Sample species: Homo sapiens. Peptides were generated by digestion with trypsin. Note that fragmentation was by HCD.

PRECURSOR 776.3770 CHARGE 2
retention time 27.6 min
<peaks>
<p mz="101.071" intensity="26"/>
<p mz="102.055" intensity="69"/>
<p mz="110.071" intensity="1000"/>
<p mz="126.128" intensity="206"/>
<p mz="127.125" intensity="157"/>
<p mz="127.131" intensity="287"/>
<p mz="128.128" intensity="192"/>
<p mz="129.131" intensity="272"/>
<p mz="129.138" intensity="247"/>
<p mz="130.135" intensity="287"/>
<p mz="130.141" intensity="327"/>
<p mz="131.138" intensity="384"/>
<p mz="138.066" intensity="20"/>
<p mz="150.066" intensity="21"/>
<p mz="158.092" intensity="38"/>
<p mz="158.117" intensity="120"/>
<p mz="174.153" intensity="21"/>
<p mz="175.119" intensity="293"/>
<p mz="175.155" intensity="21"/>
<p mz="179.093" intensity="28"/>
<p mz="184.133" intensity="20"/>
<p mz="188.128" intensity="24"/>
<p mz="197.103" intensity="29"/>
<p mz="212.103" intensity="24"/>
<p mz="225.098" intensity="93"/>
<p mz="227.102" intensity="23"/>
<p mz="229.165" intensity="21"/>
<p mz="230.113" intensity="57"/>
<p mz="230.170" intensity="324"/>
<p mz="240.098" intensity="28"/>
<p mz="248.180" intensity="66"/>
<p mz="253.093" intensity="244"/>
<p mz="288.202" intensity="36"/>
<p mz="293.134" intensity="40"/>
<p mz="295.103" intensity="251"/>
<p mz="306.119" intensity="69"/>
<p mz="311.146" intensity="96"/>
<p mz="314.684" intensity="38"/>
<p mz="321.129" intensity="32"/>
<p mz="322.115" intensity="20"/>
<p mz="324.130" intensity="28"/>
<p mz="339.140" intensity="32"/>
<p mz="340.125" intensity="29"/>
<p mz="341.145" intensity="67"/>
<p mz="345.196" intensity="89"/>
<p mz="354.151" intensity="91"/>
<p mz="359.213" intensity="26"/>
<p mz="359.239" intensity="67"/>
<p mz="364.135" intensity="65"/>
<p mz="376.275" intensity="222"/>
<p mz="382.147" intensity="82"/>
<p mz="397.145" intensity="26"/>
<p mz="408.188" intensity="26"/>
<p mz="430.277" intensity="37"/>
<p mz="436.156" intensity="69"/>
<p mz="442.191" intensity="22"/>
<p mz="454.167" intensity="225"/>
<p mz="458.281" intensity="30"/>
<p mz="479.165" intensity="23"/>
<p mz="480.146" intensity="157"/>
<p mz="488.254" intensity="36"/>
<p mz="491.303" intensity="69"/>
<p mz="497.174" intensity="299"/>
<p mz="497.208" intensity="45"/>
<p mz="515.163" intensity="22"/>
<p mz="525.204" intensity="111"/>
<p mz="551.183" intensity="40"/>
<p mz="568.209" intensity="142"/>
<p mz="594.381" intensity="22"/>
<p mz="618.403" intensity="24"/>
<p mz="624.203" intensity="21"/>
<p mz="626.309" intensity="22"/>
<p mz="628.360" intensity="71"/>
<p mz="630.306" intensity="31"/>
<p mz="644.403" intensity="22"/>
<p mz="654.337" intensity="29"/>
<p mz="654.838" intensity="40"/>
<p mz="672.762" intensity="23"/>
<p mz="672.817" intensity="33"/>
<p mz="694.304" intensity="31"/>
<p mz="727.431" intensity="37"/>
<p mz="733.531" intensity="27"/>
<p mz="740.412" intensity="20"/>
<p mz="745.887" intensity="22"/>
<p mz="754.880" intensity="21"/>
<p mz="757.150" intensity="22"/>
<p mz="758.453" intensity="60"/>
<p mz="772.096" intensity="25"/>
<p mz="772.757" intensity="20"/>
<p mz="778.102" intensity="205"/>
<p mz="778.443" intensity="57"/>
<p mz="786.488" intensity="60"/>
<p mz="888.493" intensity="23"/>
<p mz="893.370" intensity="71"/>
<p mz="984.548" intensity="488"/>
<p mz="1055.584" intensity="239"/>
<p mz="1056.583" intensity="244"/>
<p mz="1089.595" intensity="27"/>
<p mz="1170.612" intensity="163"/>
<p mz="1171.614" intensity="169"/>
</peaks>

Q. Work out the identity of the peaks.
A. 175.12 = y1, 288.20 = y2, 359.24 = y3, 430.28 = y4, 644.40 = y6, 758.45 = y7, 984.55 = y9, 1055.58 = y10, 1170.61 = y11, 654.34 = y12^2+, 382.15 = b4, 497.17 = b5, 568.21 = b6, 158.09 = y1-NH3, 364.14 = b4-H2O, 479.17 = b5-H2O, 324.13 = b7-H2O^2+, 354.15 = a4, 322.12 = int. SHD-H2O, 340.13 = int. SHD, 341.15 = int. PEN, 397.15 = int. GSHD, 442.19 = int. PENT, 102.06 = E immonium, 110.07 = H immonium, 654.84 = y12^2+ isotope, 1056.58 = y10 isotope, 1171.61 = y11 isotope

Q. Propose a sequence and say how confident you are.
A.
- (+43.01)-GGSHDAPENTLAAIR	99%

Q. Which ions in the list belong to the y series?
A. y1, y2, y3, y4, y6, y7, y9, y10, y11 and y12.